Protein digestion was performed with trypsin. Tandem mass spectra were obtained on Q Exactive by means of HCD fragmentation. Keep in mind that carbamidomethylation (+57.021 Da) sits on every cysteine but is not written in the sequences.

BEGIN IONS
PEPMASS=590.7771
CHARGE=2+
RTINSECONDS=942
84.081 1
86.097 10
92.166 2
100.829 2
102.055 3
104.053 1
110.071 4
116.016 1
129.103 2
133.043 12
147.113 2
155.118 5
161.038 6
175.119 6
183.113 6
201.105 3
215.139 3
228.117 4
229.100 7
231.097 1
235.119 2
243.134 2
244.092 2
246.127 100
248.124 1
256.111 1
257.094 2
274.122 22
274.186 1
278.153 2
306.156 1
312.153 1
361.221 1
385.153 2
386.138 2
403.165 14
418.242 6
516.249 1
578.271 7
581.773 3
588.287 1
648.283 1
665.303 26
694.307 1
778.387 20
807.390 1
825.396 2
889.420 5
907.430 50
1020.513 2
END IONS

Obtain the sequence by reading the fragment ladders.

A neutral mass of 1179.540 Da follows from the precursor at m/z 590.7771 with charge 2+.

y ions read from the C-terminal end; the starting point is water plus a proton (19.018):
y1 175.119: +156.101 = R
y2 274.186: +99.067 = V
y3 361.221: +87.035 = S
y4 418.242: +57.021 = G
y5 578.271: +160.029 = C(+57.02)
y6 665.303: +87.032 = S
y7 778.387: +113.084 = L/I
y8 907.430: +129.043 = E
y9 1020.513: +113.083 = L/I
From the last y ion up to MH+: 160.03 = C(+57.02)

b-ion ladder, read starting at the N-terminus, from a single proton (1.007):
b2 274.122: +273.115 = a gap that fits C(+57.02) + L/I, or S + W (order open)
b3 403.165: +129.043 = E
b4 516.249: +113.084 = L/I

The peptide comes out as CIELSCGSVR, calculated mass 1179.538 Da. The steps do not tell L from I, so the letters chosen there are not shown by the ladders.

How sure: 99%
What each peak is: {"86.10": "L/I immonium", "102.06": "E immonium", "133.04": "a1", "175.12": "y1", "215.14": "int IE-CO", "243.13": "int IE", "246.13": "a2", "256.11": "b2-H2O", "274.12": "b2", "274.19": "y2", "361.22": "y3", "385.15": "b3-H2O", "403.17": "b3", "418.24": "y4", "516.25": "b4", "578.27": "y5", "581.77": "parent-H2O++", "648.28": "y6-NH3", "665.30": "y6", "778.39": "y7", "889.42": "y8-H2O", "907.43": "y8", "1020.51": "y9"}